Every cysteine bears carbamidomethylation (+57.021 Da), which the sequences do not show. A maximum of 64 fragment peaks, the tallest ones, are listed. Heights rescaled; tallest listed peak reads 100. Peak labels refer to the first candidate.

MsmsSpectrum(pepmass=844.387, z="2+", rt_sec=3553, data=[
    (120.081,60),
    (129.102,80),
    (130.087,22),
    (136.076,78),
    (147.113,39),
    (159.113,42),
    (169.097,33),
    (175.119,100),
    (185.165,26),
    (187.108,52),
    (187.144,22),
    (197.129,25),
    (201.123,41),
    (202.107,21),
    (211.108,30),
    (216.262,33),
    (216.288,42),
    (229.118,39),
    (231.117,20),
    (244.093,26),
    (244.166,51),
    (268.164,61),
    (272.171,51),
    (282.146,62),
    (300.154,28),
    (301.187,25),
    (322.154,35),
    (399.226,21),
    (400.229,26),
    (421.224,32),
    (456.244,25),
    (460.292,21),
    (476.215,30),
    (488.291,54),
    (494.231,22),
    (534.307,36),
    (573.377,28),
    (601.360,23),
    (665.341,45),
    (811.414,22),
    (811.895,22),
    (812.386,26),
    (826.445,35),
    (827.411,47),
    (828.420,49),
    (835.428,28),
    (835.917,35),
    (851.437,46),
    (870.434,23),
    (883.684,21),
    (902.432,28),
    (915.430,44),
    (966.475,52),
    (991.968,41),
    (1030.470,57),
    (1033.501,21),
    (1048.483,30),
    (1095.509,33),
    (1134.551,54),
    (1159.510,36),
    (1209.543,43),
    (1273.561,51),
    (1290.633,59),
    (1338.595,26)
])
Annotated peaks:
y1 +R: 175.119
y2 +M[+15.9949]: 322.154
y3 +V: 421.224
y4 +L: 534.307
y5 +M: 665.341
y6 +Y: 828.420
y7 +S: 915.430
y8 +D: 1030.470
y9 +E: 1159.510
y10 +N: 1273.561
b2 +VS: 187.108
y8-CH4SO: 966.475
y9-CH4SO: 1095.509
y11-CH4SO: 1338.595
b2-H2O: 169.097
b3-H2O: 268.164
a2: 159.113
parent-CH4SO++: 812.386
imm(Y): 136.076
Leading candidate: VSVENEDSYMLVM[+15.9949]R
Probability correct: 0.99
Explained intensity: 36%; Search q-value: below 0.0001; Protein: Phosphatidylinositol 5-phosphate 4-kinase type-2 gamma (Pip4k2c, Q91XU3); Residues the ladder does not order: V1-S2, V3-E4

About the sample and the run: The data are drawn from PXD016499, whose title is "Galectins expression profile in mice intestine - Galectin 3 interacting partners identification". Organism of origin: Mus musculus. Sample conditions: strain: C57BL/6; material: jejunum enterocytes. Proteins were digested with trypsin. Precursors were fragmented using HCD.